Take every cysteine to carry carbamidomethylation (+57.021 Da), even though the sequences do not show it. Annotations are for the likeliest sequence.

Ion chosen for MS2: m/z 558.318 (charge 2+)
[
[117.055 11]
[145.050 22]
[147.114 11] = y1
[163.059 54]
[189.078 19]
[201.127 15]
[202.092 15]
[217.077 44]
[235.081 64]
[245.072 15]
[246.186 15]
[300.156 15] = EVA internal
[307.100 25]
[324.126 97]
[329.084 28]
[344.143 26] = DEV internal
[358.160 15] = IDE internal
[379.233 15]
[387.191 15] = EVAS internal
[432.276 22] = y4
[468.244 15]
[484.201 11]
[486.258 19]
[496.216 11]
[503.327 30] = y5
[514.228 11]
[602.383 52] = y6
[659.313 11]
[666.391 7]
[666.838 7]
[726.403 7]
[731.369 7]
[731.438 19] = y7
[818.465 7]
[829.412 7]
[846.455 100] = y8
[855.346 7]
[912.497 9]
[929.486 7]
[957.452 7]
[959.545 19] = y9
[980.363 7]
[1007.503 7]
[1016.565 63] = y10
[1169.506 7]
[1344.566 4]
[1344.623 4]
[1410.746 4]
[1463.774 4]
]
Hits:
1. VGIDEVASVVK [99%]
Modified residues: none | Formula: C49H86N12O17 | Calculated mass: 1114.6234 Da | Matched intensity: 38% | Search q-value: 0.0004 | Residues the ladder does not order: S8-V10

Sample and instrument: Embryos from imbibed half-grains were extracted in 8 M urea, digested with Lys-C and trypsin, and SDB-XC desalted. Phosphopeptides were enriched by HAMMOC titania tips and analysed by LC-MS/MS on a TripleTOF 5600. Conditions of this sample: organism: Hordeum vulgare; strain: Golden Promise; material: embryo; extract: phosphopeptide enrichment (HAMMOC, titania). The digest was prepared with trypsin. Acquisition instrument: TripleTOF 5600.